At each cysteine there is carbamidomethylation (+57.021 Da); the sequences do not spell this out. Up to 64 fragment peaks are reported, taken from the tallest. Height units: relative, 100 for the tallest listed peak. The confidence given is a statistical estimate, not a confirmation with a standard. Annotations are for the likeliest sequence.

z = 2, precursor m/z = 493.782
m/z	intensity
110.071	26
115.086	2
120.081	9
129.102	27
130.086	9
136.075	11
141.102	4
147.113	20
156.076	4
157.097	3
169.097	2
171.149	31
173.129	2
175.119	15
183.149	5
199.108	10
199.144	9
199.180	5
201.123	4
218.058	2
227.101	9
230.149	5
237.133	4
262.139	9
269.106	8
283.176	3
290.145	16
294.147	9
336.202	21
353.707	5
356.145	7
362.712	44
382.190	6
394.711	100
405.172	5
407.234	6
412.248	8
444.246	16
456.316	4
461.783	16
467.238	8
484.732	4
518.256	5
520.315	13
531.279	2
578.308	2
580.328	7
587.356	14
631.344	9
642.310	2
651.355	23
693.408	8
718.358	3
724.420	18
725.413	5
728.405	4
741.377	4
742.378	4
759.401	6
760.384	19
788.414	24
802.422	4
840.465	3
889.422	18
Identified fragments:
- 147.113: y1
- 294.147: y2
- 407.234: y3
- 520.315: y4
- 651.355: y5
- 788.414: y6
- 394.711: y6²⁺
- 444.246: y7²⁺
- 199.144: b2
- 336.202: b3
- 467.238: b4
- 580.328: b5
- 693.408: b6
- 129.102: y1-H2O
- 130.086: y1-NH3
- 230.149: y2-CH4SO
- 456.316: y4-CH4SO
- 587.356: y5-CH4SO
- 724.420: y6-CH4SO
- 362.712: y6-CH4SO²⁺
- 412.248: y7-CH4SO²⁺
- 171.149: a2
- 461.783: precursor-CH4SO²⁺
- 237.133: internal VH
- 269.106: internal HM
- 382.190: internal HML
- 110.071: imm. H
- 725.413: y6-CH4SO isotope
Rank 1: VVHMLLM[Oxidation]K
Confidence in the match: very high, 99%
Mods: oxidation on M7 | Theoretical neutral mass: 985.5453 Da | Bond coverage: 7 of 7 | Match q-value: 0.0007 | Neutral mass: 985.549 Da | Peptide ends: one end was not made by the enzyme | Residues whose order the peaks leave open: none

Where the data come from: Experimental condition: run type: standard; material: synthetic tryptic peptide pool. Data were collected with HCD fragmentation on Orbitrap Fusion ETD. The sample consists of synthetic peptides.